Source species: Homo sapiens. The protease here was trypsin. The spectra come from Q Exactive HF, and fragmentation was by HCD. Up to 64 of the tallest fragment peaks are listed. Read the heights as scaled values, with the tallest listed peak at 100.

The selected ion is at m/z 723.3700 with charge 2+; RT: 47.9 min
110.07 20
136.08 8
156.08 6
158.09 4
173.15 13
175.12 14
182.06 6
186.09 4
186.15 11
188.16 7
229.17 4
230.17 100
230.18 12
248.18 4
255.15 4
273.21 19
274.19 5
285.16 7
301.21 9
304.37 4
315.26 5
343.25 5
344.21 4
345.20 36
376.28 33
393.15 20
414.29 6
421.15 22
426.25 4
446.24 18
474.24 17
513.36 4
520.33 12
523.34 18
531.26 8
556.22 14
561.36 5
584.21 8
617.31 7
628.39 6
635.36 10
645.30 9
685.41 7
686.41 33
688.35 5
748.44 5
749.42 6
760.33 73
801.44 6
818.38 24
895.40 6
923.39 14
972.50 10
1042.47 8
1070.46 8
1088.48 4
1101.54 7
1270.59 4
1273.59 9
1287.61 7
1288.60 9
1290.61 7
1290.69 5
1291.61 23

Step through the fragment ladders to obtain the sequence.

The precursor at m/z 723.3700, charge 2+, has a neutral mass of 1444.725 Da.

y series, C-terminal end first, starting from the mass of water plus a proton (19.018):
y1 376.28: +357.26 = K(+229.16)
y2 523.34: +147.06 = F
y3 686.41: +163.07 = Y
y4 801.44: +115.03 = D
y6 972.50: +171.06 = a mass that would fit G + N
y7 1101.54: +129.04 = E
Final y -> MH+: 344.19 = D with the terminal +229.16

b ions, from the N-terminus, starting at a proton (1.007):
b1 345.20: +344.19 = D with the terminal +229.16
b2 474.24: +129.04 = E
b3 531.26: +57.02 = G
b4 645.30: +114.04 = N
b5 760.33: +115.03 = D
b6 923.39: +163.06 = Y
b7 1070.46: +147.07 = F
Last b ion to whole peptide (MH+, less water): 357.26 = K(+229.16)

Peptide match [TMT6plex]-DEGNDYFK[TMT6plex]; calc. mass 1444.724 Da.

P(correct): 99%
Peak identities:
imm(Y) 136.08
cleaved tag 230.17
b1 345.20
y1 376.28
a2 446.24
b2 474.24
y2 523.34
b3 531.26
a4 617.31
b4 645.30
y3 686.41
b5 760.33
y4 801.44
a6 895.40
b6 923.39
y6 972.50
a7 1042.47
b7 1070.46
y7 1101.54